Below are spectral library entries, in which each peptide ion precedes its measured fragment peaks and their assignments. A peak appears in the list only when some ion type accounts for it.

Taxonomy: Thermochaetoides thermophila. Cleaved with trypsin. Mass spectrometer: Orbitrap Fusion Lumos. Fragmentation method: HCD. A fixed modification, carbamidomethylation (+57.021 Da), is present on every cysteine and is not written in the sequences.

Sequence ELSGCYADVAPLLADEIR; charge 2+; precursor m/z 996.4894
215.1383	9	a_2
218.0586	4	internal GC
243.1328	4	b_2
288.2021	11	y_2
305.0908	11	internal SGC
312.1545	6	b_3-H2O
369.1761	6	b_4-H2O
417.2448	12	y_3
468.1546	3	internal SGCY
510.1639	5	internal CYAD
529.2059	9	b_5-H2O
532.2719	7	y_4
547.2171	5	b_5
603.3082	13	y_5
692.2689	4	b_6-H2O
716.3928	8	y_6
763.3069	3	b_7-H2O
829.4773	3	y_7
878.3360	3	b_8-H2O
896.3465	3	b_8
926.5292	100	y_8
977.4058	3	b_9-H2O
980.5463	3	y_9-NH3
1096.6344	37	y_10
1211.6608	52	y_11
1282.6980	57	y_12
1445.7612	32	y_13
1605.7889	6	y_14
1662.8114	8	y_15
1749.8439	6	y_16
Confidence in the match: near certain, 99%

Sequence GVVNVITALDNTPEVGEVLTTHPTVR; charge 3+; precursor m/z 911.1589
214.1184	42	internal VN
227.1026	15	internal PE
256.1654	21	b_3
313.1873	14	internal VVN
326.1703	27	internal PEV
370.2085	30	b_4
441.2822	15	a_5
452.2499	28	b_5-NH3
469.2773	29	b_5
472.2867	53	y_4
609.3465	34	y_5
710.3956	16	y_6
767.9143	48	y_14²⁺
811.4404	29	y_7
924.5262	36	y_8
932.9721	22	y_17²⁺
989.5137	21	y_18²⁺
1023.5903	30	y_9
1075.5570	25	y_20²⁺
1132.1053	21	y_21²⁺
1209.6567	83	y_11
1308.7250	23	y_12
1534.8217	100	y_14
Confidence in the match: near certain, 99%

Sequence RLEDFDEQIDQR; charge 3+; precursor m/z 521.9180
245.0767	13	internal ED
263.1025	7	internal DF
270.1922	6	b_2
286.1509	10	y_2-NH3
303.1775	100	y_2
321.1721	8	y_5-H2O²⁺
399.2352	15	b_3
401.1780	6	y_3-NH3
418.2045	55	y_3
496.2516	4	b_4-H2O
514.2619	87	b_4
531.2885	54	y_4
642.3206	18	y_5-NH3
659.3469	30	y_5
661.3302	44	b_5
770.3776	4	y_6-H2O
771.3672	4	y_6-NH3
776.3568	95	b_6
788.3889	10	y_6
903.4163	5	y_7
905.3994	31	b_7
1005.4625	5	a_8
1033.4576	28	b_8
Confidence in the match: near certain, 99%

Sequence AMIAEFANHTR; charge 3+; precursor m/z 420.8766
185.1285	39	internal IA
201.0871	32	internal AE
203.0850	40	b_2
217.1370	29	internal MI-CO
245.1318	5	internal MI
264.1379	6	y_4²⁺
276.1669	20	y_2
299.6567	8	y_5²⁺
314.1713	10	internal IAE
348.1558	12	internal AEF
373.1911	42	y_6²⁺
413.2260	21	y_3
428.7069	28	y_7-H2O²⁺
437.7121	14	y_7²⁺
464.7191	5	y_8-NH3²⁺
473.2307	31	y_8²⁺
510.2420	8	y_4-NH3
527.2687	45	y_4
529.7729	6	y_9²⁺
581.2800	10	y_5-NH3
598.3057	78	y_5
728.3470	9	y_6-NH3
745.3740	100	y_6
856.4073	8	y_7-H2O
857.3981	9	y_7-NH3
874.4162	64	y_7
928.4313	6	y_8-NH3
945.4529	55	y_8
Confidence in the match: near certain, 99%